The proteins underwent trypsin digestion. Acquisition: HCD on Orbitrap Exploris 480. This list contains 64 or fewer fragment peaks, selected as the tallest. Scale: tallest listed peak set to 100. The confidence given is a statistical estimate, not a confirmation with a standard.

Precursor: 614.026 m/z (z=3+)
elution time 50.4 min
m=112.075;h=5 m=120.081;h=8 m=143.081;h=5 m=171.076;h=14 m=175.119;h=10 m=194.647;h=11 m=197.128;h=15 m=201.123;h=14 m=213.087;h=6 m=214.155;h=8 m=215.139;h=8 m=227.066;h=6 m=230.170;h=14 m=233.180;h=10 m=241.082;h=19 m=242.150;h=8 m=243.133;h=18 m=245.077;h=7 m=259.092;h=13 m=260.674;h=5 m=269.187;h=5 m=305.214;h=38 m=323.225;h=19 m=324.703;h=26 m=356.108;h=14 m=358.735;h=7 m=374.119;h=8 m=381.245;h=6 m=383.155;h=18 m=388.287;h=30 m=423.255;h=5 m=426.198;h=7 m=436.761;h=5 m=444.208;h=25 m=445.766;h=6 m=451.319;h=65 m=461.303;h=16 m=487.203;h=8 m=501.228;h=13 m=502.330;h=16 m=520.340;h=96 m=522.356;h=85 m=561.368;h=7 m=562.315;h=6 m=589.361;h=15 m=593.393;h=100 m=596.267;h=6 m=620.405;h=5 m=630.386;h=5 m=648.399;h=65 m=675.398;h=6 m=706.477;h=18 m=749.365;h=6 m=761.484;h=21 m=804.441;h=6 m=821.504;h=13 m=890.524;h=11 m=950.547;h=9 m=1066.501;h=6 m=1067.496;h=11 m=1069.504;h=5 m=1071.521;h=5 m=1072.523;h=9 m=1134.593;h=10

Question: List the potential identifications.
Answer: {"SK(tmtpro)QLEEDIAAK(tmtpro)": "99%"}

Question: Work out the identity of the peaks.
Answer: 143.081 internal AA; 214.155 internal QL-CO; 215.139 internal LE-CO; 227.066 internal ED-H2O; 241.082 internal EE-H2O; 242.150 internal QL; 243.133 internal LE; 245.077 internal ED; 259.092 internal EE; 260.674 b2++; 305.214 whole tag; 324.703 b3++; 356.108 internal EED-H2O; 374.119 internal EED; 381.245 b4++; 436.761 b5-H2O++; 445.766 b5++; 451.319 y1; 487.203 internal LEED; 502.330 b2-H2O; 520.340 b2; 522.356 y2; 561.368 internal K(tmtpro)Q; 593.393 y3; 620.405 a3; 630.386 b3-H2O; 648.399 b3; 706.477 y4; 761.484 b4; 821.504 y5; 890.524 b5; 950.547 y6; 1134.593 b7